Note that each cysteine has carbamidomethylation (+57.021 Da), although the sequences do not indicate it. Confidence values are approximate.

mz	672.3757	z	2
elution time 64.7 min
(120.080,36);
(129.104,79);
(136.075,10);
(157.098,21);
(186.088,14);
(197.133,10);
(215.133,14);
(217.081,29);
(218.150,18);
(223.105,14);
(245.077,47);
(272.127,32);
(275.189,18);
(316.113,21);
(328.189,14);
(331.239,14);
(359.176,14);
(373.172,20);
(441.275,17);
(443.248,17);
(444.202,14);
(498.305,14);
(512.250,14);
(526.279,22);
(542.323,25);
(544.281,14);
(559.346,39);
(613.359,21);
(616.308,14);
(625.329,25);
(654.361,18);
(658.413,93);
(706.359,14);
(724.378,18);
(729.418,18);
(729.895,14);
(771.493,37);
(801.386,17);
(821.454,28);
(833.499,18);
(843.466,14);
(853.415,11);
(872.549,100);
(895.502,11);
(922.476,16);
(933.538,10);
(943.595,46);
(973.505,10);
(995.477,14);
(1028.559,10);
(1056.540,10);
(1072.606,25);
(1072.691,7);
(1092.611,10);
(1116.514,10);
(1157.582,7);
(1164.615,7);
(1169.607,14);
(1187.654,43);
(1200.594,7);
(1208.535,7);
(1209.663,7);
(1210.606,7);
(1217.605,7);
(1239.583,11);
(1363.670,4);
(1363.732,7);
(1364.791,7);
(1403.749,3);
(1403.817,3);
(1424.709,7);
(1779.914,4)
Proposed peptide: GVDEATIVEVIAK
Match probability: 0.70
Lower-ranked matches: GVDEATIVEVLAK, 0.30
These differ only by I and L, which have the same mass.
Annotated peaks under the best match:
m/z 218.150: y2
m/z 331.239: y3
m/z 559.346: y5
m/z 658.413: y6
m/z 771.493: y7
m/z 872.549: y8
m/z 943.595: y9
m/z 1072.606: y10
m/z 1187.654: y11
m/z 157.098: b2
m/z 272.127: b3
m/z 542.323: y5-NH3
m/z 129.104: a2
m/z 217.081: int DE-CO
m/z 245.077: int DE
m/z 316.113: int DEA
m/z 328.189: int VEV
m/z 441.275: int IVEV
m/z 443.248: int TIVE

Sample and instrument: Sampled organism(s): Cyprinus carpio. The study examines how common carp skin mucus proteins change after exposure to the ciliate parasite Ichthyophthirius multifiliis. Fish were exposed by cohabitation with naturally infected gourami, and their skin mucus was sampled at 1 and 9 days post-exposure, alongside non-exposed controls (3 fish per group). Recorded for this sample: material: skin mucus; treatment: Ichthyophthirius multifiliis exposure by cohabitation; time: 1 day post-exposure; group: exposed 1 day. Proteins were cut into peptides with trypsin. The measurements were made on TripleTOF 5600.